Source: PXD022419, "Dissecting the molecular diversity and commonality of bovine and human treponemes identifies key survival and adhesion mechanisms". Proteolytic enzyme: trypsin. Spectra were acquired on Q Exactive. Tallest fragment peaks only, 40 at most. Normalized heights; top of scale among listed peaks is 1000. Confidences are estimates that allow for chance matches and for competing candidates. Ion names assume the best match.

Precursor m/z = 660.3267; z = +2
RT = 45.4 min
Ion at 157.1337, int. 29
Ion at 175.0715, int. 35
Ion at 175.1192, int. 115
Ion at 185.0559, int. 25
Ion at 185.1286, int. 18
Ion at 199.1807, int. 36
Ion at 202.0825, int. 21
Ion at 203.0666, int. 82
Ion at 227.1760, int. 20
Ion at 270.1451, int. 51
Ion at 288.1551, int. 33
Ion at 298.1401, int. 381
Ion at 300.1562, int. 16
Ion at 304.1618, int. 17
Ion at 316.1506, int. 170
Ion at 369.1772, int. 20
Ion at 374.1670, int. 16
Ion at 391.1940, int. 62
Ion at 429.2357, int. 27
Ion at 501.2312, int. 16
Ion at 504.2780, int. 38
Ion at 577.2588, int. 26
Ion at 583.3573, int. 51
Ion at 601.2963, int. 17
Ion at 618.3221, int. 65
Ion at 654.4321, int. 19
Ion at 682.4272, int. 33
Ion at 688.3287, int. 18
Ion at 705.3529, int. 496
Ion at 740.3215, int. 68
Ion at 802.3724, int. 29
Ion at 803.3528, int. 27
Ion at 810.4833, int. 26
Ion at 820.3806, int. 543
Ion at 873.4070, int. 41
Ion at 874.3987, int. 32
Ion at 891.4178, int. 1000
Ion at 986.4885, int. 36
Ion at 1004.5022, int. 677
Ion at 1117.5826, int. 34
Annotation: 175.12 y1; 304.16 y2; 391.19 y3; 504.28 y4; 618.32 y5; 705.35 y6; 820.38 y7; 891.42 y8; 1004.50 y9; 1117.58 y10; 203.07 b2; 316.15 b3; 429.24 b4; 374.17 y3-NH3; 601.30 y5-NH3; 688.33 y6-NH3; 802.37 y7-H2O; 803.35 y7-NH3; 873.41 y8-H2O; 874.40 y8-NH3; 986.49 y9-H2O; 185.06 b2-H2O; 298.14 b3-H2O; 175.07 a2; 288.16 a3; 157.13 LA-CO internal; 185.13 LA internal; 199.18 IL-CO internal; 202.08 SN internal; 227.18 IL internal; 300.16 LAD internal
Candidates:
1. DSILADSNLSER | 99%
Modified residues: none
Elemental formula: C53H90N16O23
Theoretical neutral mass: 1318.6365 Da
Mass error: +1.8 ppm
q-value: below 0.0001
Order not fixed by the main ion series: D1-S2
Probably mixed in: IRELAVQAANGIYSAEDR [z=3] - 577.26 y5; 583.36 b5; 682.43 b6; 740.32 y6; 810.48 b7